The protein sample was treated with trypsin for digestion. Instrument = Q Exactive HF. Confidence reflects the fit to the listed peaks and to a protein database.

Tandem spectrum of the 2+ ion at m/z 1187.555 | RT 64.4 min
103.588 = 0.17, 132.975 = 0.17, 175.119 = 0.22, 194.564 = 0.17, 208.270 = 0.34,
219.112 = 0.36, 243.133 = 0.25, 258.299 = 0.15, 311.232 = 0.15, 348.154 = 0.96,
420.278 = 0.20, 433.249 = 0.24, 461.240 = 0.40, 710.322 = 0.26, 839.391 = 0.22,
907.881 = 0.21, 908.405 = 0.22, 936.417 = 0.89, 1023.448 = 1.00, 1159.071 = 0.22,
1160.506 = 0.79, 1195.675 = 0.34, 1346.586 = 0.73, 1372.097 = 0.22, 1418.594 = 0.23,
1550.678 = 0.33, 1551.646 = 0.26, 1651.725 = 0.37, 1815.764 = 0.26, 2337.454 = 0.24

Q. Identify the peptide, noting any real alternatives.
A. FAELVYTGFWHSPEC[+57.0215]EFVR
Match probability: 99%

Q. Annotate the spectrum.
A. 1023.45 -> y8, 348.15 -> b3, 936.42 -> y7, 1160.51 -> y9, 1346.59 -> y10, 461.24 -> b4, 1651.73 -> y13, 219.11 -> b2, 1550.68 -> y12, 710.32 -> y5, 243.13 -> internal-EL, 175.12 -> y1

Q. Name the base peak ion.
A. The ion observed at m/z 1023.448 is y8. It represents the last 8 residues (SPECEFVR), charge 1+.

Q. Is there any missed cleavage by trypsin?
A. Missed cleavages: none.

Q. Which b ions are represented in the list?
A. b2, b3 and b4.

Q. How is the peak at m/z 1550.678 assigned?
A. The m/z 1550.678 peak is y12, meaning the last 12 residues (GFWHSPECEFVR), charge 1+.